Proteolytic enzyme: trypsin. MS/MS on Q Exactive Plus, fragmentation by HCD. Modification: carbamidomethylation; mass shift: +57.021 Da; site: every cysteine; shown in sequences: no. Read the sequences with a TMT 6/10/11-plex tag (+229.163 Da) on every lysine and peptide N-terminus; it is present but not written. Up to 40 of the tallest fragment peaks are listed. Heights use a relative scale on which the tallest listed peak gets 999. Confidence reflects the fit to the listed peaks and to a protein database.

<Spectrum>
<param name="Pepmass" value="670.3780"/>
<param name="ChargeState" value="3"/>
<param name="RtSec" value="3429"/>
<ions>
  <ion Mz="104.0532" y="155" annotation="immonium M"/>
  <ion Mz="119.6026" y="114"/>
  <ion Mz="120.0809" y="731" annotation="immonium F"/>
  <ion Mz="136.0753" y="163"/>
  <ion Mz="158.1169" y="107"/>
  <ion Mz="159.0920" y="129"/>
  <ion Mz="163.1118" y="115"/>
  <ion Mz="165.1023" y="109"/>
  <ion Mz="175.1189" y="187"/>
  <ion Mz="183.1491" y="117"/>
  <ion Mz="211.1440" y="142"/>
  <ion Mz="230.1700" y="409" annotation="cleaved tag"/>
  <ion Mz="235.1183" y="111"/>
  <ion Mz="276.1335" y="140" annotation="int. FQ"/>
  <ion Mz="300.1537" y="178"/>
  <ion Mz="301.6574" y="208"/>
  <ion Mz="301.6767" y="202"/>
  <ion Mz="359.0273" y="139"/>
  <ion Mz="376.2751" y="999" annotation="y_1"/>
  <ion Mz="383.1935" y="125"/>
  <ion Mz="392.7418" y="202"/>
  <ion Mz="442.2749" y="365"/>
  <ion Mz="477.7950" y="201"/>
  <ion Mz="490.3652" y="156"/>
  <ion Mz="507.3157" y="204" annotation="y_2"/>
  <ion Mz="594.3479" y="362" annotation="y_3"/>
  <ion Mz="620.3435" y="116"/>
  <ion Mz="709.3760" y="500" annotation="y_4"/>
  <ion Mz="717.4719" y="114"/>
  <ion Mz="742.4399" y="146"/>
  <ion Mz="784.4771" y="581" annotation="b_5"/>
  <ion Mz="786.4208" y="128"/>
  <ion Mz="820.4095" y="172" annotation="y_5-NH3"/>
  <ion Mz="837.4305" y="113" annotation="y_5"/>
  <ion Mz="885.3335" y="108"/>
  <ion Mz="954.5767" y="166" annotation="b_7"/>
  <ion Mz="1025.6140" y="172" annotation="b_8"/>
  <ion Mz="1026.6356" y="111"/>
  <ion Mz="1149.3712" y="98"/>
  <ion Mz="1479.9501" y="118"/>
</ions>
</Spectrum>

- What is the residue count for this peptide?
  14 amino acid residues.

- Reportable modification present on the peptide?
  No modification to report.

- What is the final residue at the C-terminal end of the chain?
  Residue: lysine (K).

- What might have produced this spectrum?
  * LVDNLVAAFQDSMK (99%)

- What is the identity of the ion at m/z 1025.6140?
  The peak at m/z 1025.6140 is the ion b_8, which here means the first 8 residues (LVDNLVAA), charge 1+.

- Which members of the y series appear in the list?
  y1, y2, y3, y4 and y5.

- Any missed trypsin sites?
  Count: 0.